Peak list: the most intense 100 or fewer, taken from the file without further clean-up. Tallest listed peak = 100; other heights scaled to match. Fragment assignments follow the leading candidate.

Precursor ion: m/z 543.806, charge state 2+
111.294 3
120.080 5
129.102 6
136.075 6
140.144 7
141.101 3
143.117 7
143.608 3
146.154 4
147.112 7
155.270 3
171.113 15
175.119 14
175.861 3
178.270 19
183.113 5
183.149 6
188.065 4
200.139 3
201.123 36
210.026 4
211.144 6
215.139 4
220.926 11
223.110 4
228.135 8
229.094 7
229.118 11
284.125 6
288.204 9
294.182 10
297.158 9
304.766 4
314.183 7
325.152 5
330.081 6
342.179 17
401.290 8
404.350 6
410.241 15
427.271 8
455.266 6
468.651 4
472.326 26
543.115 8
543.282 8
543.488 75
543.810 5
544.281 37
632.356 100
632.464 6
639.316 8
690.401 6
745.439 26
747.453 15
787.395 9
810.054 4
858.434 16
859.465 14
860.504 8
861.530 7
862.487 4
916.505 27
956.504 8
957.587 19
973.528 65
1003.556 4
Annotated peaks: 175.119 -> y1; 288.204 -> y2; 401.290 -> y3; 472.326 -> y4; 632.356 -> y5; 745.439 -> y6; 916.505 -> y8; 973.528 -> y9; 171.113 -> b2; 228.135 -> b3; 342.179 -> b4; 455.266 -> b5; 956.504 -> y9-NH3; 325.152 -> b4-NH3; 143.117 -> a2; 200.139 -> a3; 314.183 -> a4; 543.810 -> precursor++; 229.094 -> int GGN
Proposed sequence: LGGNIC[Carbamidomethyl]ALLR (99%)
Formula: C46H83N15O13S
Monoisotopic mass: 1085.6015 Da
Intensity explained: 43%
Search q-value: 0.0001
Protein match: Phosphomevalonate kinase (Pmvk, Q9D1G2)
Neutral mass: 1085.597 Da
Order not shown by the fragments: none

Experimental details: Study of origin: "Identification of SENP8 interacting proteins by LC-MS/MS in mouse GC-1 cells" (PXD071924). The sample was prepared from Mus musculus. Sample conditions: strain: GC-1 spermatogonial cell line; material: cell lysate; genotype: Flag-SENP8 overexpression; extract: anti-Flag immunoprecipitation, in-gel digest. Digestion was done with trypsin. Instrument | Orbitrap Fusion Lumos. Fragment peaks have been charge-reduced to 1+ wherever their charge could be determined.